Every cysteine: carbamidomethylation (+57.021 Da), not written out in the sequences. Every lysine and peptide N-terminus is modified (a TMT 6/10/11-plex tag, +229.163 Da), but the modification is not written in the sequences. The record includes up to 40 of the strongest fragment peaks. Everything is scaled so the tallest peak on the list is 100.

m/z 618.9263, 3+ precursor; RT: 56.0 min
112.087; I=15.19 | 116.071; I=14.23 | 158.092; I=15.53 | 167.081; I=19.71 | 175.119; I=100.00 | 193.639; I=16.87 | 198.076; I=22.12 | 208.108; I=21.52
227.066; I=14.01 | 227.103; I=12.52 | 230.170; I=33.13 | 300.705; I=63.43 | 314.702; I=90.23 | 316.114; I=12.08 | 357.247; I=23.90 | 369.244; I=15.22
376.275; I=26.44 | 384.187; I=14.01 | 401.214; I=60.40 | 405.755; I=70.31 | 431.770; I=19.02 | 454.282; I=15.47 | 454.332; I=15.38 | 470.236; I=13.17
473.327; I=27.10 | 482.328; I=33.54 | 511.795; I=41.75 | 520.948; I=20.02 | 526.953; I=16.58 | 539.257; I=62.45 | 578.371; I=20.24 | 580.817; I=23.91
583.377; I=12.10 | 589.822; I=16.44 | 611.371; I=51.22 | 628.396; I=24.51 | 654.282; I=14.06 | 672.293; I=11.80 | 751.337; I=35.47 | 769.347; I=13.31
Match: RLEIS[+79.9663]PDS[+79.9663]S[+79.9663]PER
Assignment confidence: 95%
Modifications: phosphorylation on S5, phosphorylation on S8 and phosphorylation on S9; Chemical formula: C65[13C]4H119N19[15N]O33P3; Intensity explained: 53%; Bonds covered: 4 of 11; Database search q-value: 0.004; From protein: Plakophilin-2 (PKP2, Q99959); Position in protein: 147-158; Species: Homo sapiens; Precursor neutral mass: 1853.757 Da; Order taken from the database: L2-E3, I4-S9, P10-E11
Peak labels:
m/z 175.119: y1
m/z 401.214: y3
m/z 193.639: b1^2+
m/z 628.396: b3
m/z 314.702: b3^2+
m/z 158.092: y1-NH3
m/z 384.187: y3-NH3
m/z 470.236: y4-H3PO4
m/z 482.328: b2-NH3
m/z 611.371: b3-NH3
m/z 405.755: b5-H3PO4^2+
m/z 454.282: b6-H3PO4^2+
m/z 511.795: b7-H3PO4^2+
m/z 227.103: PE internal
m/z 112.087: R-NH3 immonium
m/z 230.170: whole tag

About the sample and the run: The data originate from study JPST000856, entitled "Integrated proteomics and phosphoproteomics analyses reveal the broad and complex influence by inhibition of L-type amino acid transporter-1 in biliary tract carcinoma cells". Biological source: Homo sapiens. Protein cleavage by trypsin. Mass spectrometer: Q Exactive.